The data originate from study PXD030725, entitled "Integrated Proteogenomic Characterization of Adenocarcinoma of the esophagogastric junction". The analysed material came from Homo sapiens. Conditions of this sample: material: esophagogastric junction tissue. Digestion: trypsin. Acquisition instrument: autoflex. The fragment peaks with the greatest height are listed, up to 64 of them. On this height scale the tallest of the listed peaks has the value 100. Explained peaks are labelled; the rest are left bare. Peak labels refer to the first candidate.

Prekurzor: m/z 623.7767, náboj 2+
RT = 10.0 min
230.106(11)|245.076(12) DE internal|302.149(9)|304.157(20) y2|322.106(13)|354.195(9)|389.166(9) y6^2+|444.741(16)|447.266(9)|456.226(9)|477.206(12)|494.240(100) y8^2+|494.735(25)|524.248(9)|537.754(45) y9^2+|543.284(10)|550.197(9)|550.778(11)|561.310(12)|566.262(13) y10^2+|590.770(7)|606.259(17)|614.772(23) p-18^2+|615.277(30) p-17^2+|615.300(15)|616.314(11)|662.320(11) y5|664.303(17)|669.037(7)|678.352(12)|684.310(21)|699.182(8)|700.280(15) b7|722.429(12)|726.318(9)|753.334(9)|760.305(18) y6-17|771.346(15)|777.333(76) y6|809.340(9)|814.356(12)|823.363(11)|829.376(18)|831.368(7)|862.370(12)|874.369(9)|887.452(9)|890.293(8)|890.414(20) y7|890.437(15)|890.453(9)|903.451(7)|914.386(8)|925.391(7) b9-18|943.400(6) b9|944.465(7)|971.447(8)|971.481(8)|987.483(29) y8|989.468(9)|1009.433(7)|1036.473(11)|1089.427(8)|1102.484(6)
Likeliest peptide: DGSPLDDKDER
Confidence in the match: almost certain
Other possibilities: -
Modified residues: none | Monoisotopic mass: 1245.5473 Da | Mass error: -6.8 ppm | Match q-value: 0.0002 | Taxon: Homo sapiens